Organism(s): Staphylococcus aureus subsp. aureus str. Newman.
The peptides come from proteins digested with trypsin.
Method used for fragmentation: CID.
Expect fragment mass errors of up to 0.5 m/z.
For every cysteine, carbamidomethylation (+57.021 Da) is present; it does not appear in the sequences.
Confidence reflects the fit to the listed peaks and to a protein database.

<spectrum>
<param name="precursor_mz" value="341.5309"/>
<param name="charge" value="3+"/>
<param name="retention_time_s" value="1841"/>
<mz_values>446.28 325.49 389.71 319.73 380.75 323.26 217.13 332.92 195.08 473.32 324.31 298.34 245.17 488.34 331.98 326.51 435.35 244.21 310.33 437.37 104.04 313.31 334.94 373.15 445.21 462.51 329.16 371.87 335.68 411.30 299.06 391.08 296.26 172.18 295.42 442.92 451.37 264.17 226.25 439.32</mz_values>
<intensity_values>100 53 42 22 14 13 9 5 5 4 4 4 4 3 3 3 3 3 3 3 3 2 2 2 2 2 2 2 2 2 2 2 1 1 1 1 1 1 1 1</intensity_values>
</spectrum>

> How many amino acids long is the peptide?
Number of residues: 8.

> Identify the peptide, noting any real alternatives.
MLETLNR(+10)K(+8)
Probability correct: 0.90
Other contenders: nothing close

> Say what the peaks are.
a2: 217.13
b2: 245.17
y5++: 325.49
y6-H2O++: 380.75
y6++: 389.71
y3: 435.35
y7++: 446.28

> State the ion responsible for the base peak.
m/z 446.28 corresponds to y7++, i.e. the last 7 residues (LETLNRK), charge 2+.

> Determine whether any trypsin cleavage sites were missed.
It has none.

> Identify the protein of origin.
Aspartate-semialdehyde dehydrogenase (asd, A0A0H3KGC8), residues 17 to 24.

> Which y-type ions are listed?
y3, y5, y6 and y7.